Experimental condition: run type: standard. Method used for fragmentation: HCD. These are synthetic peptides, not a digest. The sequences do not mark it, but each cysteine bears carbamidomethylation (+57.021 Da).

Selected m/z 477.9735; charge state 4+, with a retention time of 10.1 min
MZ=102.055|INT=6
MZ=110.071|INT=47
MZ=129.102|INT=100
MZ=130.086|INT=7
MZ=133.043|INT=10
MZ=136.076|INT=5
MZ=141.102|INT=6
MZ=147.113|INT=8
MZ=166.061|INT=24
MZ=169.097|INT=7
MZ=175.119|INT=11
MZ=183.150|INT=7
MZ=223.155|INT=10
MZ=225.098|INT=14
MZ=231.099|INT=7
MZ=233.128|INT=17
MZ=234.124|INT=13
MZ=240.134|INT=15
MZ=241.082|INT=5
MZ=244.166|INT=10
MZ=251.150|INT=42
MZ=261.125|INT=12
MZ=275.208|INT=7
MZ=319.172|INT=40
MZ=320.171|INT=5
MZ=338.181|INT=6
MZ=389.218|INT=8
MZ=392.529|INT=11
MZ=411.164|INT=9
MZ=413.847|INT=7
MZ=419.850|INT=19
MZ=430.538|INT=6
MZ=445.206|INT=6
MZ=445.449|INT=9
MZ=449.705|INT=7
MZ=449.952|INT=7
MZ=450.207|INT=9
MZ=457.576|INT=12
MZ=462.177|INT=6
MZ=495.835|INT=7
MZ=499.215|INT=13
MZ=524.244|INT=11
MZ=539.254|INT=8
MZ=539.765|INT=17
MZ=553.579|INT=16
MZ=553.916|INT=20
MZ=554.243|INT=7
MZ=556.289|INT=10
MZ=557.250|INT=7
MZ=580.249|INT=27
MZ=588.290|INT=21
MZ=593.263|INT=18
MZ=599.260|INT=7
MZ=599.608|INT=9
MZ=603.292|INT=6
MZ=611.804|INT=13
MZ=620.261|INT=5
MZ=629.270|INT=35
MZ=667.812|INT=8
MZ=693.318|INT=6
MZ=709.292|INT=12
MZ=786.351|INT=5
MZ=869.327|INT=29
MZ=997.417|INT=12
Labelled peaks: 102.055 is imm E, 110.071 is imm H, 133.043 is imm C(cam), 136.076 is imm Y, 175.119 is y1, 223.155 is a2, 225.098 is int. HS, 231.099 is y4-H2O^2, 233.128 is int. PY-CO, 251.150 is b2, 261.125 is int. PY, 319.172 is y3, 320.171 is b3-H2O, 338.181 is b3, 389.218 is int. KPY, 411.164 is int. HSGE, 419.850 is y10^3, 462.177 is y4-NH3, 499.215 is y8^2, 524.244 is b5, 553.579 is y14^3, 553.916 is y14^3 M+1, 580.249 is y5, 599.260 is y15^3, 620.261 is y10-H2O^2, 629.270 is y10^2, 693.318 is y11^2, 709.292 is y6, 786.351 is y13^2, 869.327 is y7, 997.417 is y8
Shortlist:
- IHSGEKPYKCETCGSR 99%
Calculated mass: 1907.8618 Da
Precursor mass error: +1.6 ppm
Bonds covered: 11 of 15
Precursor neutral mass: 1907.865 Da
Residues the ladder does not order: G4-E5, P7-Y8, T12-C13, G14-S15